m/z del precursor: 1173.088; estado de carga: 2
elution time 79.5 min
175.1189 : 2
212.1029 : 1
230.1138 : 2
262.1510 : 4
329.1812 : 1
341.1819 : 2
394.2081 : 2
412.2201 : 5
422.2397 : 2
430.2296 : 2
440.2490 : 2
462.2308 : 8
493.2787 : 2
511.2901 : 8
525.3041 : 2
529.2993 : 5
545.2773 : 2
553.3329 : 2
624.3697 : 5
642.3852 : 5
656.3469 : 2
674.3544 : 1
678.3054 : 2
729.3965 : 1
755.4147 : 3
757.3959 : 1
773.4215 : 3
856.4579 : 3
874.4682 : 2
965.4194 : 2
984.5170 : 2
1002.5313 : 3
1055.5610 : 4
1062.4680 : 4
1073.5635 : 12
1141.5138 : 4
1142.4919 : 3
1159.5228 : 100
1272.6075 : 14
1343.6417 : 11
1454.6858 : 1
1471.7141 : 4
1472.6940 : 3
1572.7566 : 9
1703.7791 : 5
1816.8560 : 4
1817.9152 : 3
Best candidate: ASAVTVLMTQALPPSAETDAESR
Probability: 0.99
Competing matches: none in contention
Mods: none
Calculated mass: 2344.1580 Da
Intensity explained: 90%
Protein: Type III secretion apparatus lipoprotein, YscJ/HrcJ family (MXAN_2439, Q1D9L4)
Position in protein: 187-209
Species: Myxococcus xanthus
Observed mass: 2344.161 Da
Explained peaks: 175.12 [y1], 212.10 [b3-H2O], 230.11 [b3], 262.15 [y2], 329.18 [b4], 412.22 [b5-H2O], 430.23 [b5], 462.23 [y4], 511.29 [b6-H2O], 529.30 [b6], 624.37 [b7-H2O], 642.39 [b7], 678.31 [y6], 755.41 [b8-H2O], 773.42 [b8], 856.46 [b9-H2O], 874.47 [b9], 965.42 [y9], 984.52 [b10-H2O], 1002.53 [b10], 1055.56 [b11-H2O], 1062.47 [y10], 1073.56 [b11], 1141.51 [y11-H2O], 1142.49 [y11-NH3], 1159.52 [y11], 1272.61 [y12], 1343.64 [y13], 1454.69 [y14-NH3], 1471.71 [y14], 1572.76 [y15], 1703.78 [y16], 1816.86 [y17]

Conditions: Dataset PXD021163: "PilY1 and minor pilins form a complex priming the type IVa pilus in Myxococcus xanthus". Sample from Myxococcus xanthus DK 1622. Recorded for this sample: strain: DK1622 derivative. Cleaved with trypsin. Spectrometer: Q Exactive.